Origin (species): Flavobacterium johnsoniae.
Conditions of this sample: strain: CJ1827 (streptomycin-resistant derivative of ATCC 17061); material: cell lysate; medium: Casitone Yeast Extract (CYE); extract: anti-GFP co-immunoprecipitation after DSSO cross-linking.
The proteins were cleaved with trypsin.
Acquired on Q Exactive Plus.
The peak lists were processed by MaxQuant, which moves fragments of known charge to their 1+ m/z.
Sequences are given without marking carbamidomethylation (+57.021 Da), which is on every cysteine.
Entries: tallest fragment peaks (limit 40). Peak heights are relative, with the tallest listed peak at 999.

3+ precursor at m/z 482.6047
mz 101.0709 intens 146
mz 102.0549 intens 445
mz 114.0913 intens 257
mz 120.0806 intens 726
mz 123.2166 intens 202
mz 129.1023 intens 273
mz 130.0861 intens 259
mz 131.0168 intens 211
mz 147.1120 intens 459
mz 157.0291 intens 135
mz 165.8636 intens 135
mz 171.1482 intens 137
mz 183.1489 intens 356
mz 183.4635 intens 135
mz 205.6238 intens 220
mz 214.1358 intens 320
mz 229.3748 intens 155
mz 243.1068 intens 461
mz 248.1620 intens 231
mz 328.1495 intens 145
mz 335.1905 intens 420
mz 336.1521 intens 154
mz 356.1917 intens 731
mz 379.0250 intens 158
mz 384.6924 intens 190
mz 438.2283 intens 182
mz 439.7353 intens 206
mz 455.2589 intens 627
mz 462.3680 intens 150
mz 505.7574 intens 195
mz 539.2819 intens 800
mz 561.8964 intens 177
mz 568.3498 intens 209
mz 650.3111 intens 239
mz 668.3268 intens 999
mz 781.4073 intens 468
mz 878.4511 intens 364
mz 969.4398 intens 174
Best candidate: INQVLPLEGFSTK
Conf.: almost certain
Competing matches: none
Mass error: -0.2 ppm; Explained intensity: 71%; Backbone bonds with an ion: 9 of 12; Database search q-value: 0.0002; Residues the ladder does not order: I1-Q3, G9-F10
Peaks accounted for: Imm-Q (101.0709), Imm-E (102.0549), Imm-F (120.0806), y1-H2O (129.1023), y1-NH3 (130.0861), y1 (147.1120), internal NQ (243.1068), y2 (248.1620), y3 (335.1905), internal FST (336.1521), b3 (356.1917), b4-NH3 (438.2283), y8++ (439.7353), b4 (455.2589), y5 (539.2819), b5 (568.3498), y6-H2O (650.3111), y6 (668.3268), y7 (781.4073), y8 (878.4511)